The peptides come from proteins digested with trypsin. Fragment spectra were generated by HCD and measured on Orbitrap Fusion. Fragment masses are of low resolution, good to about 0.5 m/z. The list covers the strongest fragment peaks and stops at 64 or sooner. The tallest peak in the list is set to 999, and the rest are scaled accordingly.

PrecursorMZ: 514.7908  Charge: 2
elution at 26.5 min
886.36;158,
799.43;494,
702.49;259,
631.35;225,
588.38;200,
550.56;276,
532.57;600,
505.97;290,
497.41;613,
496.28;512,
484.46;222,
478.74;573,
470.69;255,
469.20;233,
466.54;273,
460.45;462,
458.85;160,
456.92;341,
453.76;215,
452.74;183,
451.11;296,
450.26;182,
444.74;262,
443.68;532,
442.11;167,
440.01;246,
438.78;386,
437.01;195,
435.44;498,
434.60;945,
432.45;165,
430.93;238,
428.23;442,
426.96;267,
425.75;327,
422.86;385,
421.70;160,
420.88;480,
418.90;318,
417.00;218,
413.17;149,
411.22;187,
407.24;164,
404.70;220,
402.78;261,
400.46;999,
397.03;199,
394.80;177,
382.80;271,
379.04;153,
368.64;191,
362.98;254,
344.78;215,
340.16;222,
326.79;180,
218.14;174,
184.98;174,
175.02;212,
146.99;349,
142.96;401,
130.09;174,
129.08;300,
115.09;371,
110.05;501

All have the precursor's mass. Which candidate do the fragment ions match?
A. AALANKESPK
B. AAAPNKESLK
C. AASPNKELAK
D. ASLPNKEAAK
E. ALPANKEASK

C

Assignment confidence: confident
Interpreted peaks:
m/z 115.09: a2
m/z 129.08: y1-H2O
m/z 142.96: b2
m/z 146.99: y1
m/z 218.14: y2
m/z 400.46: y7^2
m/z 443.68: y8^2
m/z 460.45: y4
m/z 505.97: prec-H2O^2
m/z 588.38: y5
m/z 702.49: y6
m/z 799.43: y7
m/z 886.36: y8